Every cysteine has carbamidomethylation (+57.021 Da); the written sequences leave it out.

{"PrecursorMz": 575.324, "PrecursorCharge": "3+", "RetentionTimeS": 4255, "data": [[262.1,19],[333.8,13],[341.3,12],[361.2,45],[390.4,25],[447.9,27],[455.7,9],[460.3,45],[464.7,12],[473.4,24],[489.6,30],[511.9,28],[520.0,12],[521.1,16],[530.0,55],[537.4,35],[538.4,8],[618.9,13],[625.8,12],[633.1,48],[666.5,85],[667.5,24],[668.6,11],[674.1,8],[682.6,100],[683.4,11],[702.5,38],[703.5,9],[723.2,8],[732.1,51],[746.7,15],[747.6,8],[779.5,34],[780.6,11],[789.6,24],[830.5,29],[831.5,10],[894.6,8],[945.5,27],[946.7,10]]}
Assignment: ARIPVEIDQELVVDK
Confidence: confident
Alternative assignments: none
Modified residues: none | Share of listed intensity explained: 85% | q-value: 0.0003 | Observed mass: 1722.950 Da | Residues whose order the peaks leave open: A1-I3, P4-V5, E10-L11
Assigned peaks:
| m/z | ion |
|---|---|
| 262.1 | y2 |
| 361.2 | y3 |
| 460.3 | y4 |
| 702.5 | y6 |
| 830.5 | y7 |
| 945.5 | y8 |
| 473.4 | y8^2+ |
| 530.0 | y9^2+ |
| 341.3 | b3 |
| 537.4 | b5 |
| 666.5 | b6 |
| 333.8 | b6^2+ |
| 779.5 | b7 |
| 390.4 | b7^2+ |
| 894.6 | b8 |
| 447.9 | b8^2+ |
| 511.9 | b9^2+ |
| 633.1 | b11^2+ |
| 682.6 | b12^2+ |
| 732.1 | b13^2+ |
| 789.6 | b14^2+ |
| 723.2 | b13-H2O^2+ |
| 538.4 | b5 iso1 |
| 667.5 | b6 iso1 |
| 703.5 | y6 iso1 |
| 780.6 | b7 iso1 |
| 831.5 | y7 iso1 |
| 946.7 | y8 iso1 |

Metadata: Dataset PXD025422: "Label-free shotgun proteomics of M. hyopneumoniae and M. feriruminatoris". Species in the dataset: Mesomycoplasma hyopneumoniae 232 and Mycoplasma feriruminatoris. The sample: strain: 232; material: cells; medium: Hayflick medium without glucose with 0.5% sodium pyruvate; time: 48 h growth. Protein digestion was performed with trypsin. Fragmentation was carried out by CID, with LTQ Orbitrap Velos as the instrument. Fragments were measured at unit resolution, so match them within 0.5 m/z.